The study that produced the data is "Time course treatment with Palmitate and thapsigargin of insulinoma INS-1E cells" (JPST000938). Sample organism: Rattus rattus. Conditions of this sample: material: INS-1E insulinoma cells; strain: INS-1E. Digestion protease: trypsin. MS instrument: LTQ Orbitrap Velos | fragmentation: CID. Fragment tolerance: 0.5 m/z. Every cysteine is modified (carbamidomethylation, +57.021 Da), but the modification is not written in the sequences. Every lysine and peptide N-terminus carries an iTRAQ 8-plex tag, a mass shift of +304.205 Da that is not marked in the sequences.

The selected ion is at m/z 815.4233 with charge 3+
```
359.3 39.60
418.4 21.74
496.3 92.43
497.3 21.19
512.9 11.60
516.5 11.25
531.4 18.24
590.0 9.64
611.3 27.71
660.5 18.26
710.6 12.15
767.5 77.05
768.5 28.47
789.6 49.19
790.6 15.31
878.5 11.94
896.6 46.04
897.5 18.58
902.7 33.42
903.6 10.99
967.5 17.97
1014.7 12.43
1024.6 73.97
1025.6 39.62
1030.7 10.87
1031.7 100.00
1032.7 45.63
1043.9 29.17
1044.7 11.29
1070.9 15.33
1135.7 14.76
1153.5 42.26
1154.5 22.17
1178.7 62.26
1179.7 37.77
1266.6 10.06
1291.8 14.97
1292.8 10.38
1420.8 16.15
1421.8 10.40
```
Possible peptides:
1. LLEEIEFLEGAEGVDHPSR (99%)
Monoisotopic mass: 2443.2538 Da
Precursor error: -2.3 ppm
Explained intensity: 95%
Backbone bonds with an ion: 17 of 18
Order taken from the database: P17-S18
Marked peaks:
m/z 359.3: y3
m/z 496.3: y4
m/z 611.3: y5
m/z 710.6: y6
m/z 767.5: y7
m/z 896.6: y8
m/z 967.5: y9
m/z 1024.6: y10
m/z 512.9: y10 2+
m/z 1153.5: y11
m/z 1266.6: y12
m/z 418.4: b1
m/z 531.4: b2
m/z 660.5: b3
m/z 789.6: b4
m/z 902.7: b5
m/z 1031.7: b6
m/z 516.5: b6 2+
m/z 1178.7: b7
m/z 1291.8: b8
m/z 1420.8: b9
m/z 1043.9: b16 2+
m/z 1135.7: b18 2+
m/z 878.5: y8-H2O
m/z 497.3: y4 M+1
m/z 768.5: y7 M+1
m/z 790.6: b4 M+1
m/z 897.5: y8 M+1
m/z 903.6: b5 M+1
m/z 1025.6: y10 M+1
m/z 1032.7: b6 M+1
m/z 1154.5: y11 M+1
m/z 1179.7: b7 M+1
m/z 1292.8: b8 M+1
m/z 1421.8: b9 M+1